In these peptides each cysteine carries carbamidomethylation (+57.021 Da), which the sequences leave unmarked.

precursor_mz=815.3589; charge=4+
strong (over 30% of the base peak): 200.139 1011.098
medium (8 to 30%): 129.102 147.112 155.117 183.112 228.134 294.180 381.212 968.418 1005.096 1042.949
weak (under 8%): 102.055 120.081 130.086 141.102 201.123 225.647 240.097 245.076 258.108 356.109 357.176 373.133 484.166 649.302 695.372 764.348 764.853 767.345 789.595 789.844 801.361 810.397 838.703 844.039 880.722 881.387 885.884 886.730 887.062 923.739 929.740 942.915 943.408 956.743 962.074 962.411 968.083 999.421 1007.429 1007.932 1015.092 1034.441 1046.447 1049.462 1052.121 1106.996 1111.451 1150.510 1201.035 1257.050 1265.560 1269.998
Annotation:
mz,ion
147.112,y1 +K
294.180,y2 +F
381.212,y3 +S
695.372,y6 +SNL
810.397,y7 +D
649.302,y11^2
764.348,y13^2 +TE
885.884,y15^2 +NE
942.915,y16^2 +N
1007.429,y17^2 +E
1042.949,y18^2 +A
1106.996,y19^2 +K
1150.510,y20^2 +S
767.345,y20^3
1201.035,y21^2 +T
1265.560,y22^2 +E
844.039,y22^3
886.730,y23^3 +Q
929.740,y24^3 +E
968.083,y25^3 +D
1011.098,y26^3 +E
228.134,b2 +NI
357.176,b3 +E
129.102,y1-H2O
130.086,y1-NH3
1034.441,y18-NH3^2
1257.050,y22-NH3^2
200.139,a2
183.112,internal LS-H2O
201.123,internal LS
240.097,internal EQ-H2O
245.076,internal ED
258.108,internal EQ
373.133,internal DEQ
102.055,immonium E
120.081,immonium F
764.853,y13^2 isotope
887.062,y23^3 isotope
968.418,y25^3 isotope
1007.932,y17^2 isotope
Plausible peptides:
  NIEDEQETSKAENNETERESDDSNLSFK | 99%
PTMs: none | Formula: C130H204N38O60 | Calculated mass: 3257.4080 Da | Mass error: -0.5 ppm | Share of listed intensity explained: 76% | Cleavages seen: 19 of 27 | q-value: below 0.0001 | Source protein: NAD(P)H-quinone oxidoreductase subunit S, chloroplastic (ndhS, Q9T0A4) | Residues the ladder does not order: N1-I2, N14-E15, T16-E17, R18-D21, S23-L25

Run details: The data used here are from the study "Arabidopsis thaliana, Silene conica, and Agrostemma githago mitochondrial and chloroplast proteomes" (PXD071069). Sample details: organism: Arabidopsis thaliana; strain: Col-0; material: purified chloroplasts from rosette leaves; time: about 9 weeks after sowing; medium: potting mix, short day (10 h light); extract: PreOmics iST lysis, S-trap tryptic digest. The proteins underwent trypsin digestion. For these measurements the instrument was Q Exactive HF and fragmentation was done by HCD.